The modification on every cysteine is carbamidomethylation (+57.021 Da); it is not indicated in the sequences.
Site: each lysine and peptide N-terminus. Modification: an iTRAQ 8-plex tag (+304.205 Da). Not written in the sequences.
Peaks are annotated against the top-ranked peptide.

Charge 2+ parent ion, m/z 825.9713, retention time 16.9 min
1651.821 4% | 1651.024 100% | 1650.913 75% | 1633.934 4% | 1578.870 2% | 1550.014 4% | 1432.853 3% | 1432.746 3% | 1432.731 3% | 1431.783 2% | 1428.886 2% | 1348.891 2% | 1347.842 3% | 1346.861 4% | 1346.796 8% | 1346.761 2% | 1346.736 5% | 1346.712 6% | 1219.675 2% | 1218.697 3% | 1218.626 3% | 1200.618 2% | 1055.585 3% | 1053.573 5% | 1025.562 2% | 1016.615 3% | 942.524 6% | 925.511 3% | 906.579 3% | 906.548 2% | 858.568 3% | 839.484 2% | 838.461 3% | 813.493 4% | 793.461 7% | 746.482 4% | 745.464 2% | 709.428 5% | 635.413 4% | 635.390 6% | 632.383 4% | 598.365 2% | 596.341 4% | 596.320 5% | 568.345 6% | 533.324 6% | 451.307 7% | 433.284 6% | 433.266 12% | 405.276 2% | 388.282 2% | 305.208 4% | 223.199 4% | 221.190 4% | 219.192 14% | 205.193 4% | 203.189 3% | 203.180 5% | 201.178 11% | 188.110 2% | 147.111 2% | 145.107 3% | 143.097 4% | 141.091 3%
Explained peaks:
ion	m/z
a(1)	405.276
b(1)	433.266
a(2)	568.345
b(2)	596.341
b(3)	709.428
y(5)	813.493
b(4)	838.461
b(5)	925.511
y(6)	942.524
y(7)	1055.585
b(8)	1200.618
Leading candidate: QYIESGAFK (0.90)
Explained intensity: 12%

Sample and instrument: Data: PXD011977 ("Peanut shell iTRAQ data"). Organism: Arachis hypogaea. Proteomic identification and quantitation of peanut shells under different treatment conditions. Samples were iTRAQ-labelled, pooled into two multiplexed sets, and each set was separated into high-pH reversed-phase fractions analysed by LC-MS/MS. Recorded for this sample: run type: fraction series; material: shell; extract: high-pH reversed-phase peptide fraction; itraq channels: mixed treatment conditions. Enzyme: trypsin. The mass spectrometer used for acquisition was TripleTOF 5600.